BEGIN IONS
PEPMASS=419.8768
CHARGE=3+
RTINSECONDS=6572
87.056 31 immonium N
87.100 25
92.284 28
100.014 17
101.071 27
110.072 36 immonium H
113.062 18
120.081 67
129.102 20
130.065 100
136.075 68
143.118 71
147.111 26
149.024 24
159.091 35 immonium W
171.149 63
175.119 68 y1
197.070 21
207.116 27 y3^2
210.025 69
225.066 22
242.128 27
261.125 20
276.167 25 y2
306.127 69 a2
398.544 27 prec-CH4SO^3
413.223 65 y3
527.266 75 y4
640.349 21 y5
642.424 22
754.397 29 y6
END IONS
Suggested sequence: M(+15.99)WGLNINHTR [near certain]
Theoretical neutral mass: 1256.6084 Da | Error: +0.1 ppm | Explained intensity: 41% | Bond coverage: 6 of 9 | Precursor neutral mass: 1256.609 Da

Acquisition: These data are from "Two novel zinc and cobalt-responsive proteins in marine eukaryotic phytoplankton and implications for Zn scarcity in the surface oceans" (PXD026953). The proteins were cleaved with trypsin. Mass spectrometer: Q Exactive.